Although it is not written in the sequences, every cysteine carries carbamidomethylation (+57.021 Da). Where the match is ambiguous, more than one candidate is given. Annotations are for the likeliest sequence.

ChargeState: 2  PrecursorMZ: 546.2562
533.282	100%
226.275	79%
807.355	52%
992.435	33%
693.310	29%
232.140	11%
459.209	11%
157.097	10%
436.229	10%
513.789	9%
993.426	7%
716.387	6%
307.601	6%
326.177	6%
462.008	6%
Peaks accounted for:
m/z 232.14: y2
m/z 436.23: y4
m/z 533.28: y5
m/z 693.31: y6
m/z 807.36: y7
m/z 992.44: y9
m/z 157.10: b2
Candidate: VGQNCPGFGR
Chance of being right: 99%
Modified residues: only the fixed ones | Elemental formula: C45H70N16O14S | Error: +0.0 ppm | Explained intensity: 66% | Backbone bonds with an ion: 7 of 9 | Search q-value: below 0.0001 | Precursor neutral mass: 1090.498 Da | Stretches of unproven order: G7-F8, G9-R10

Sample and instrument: Organisms in this study: Synechocystis sp. PCC 6803 and Chlamydomonas reinhardtii. Recorded for this sample: extract: co-immunoprecipitation eluate, in-gel trypsin digest. The proteins were cleaved with trypsin. Acquired with HCD fragmentation.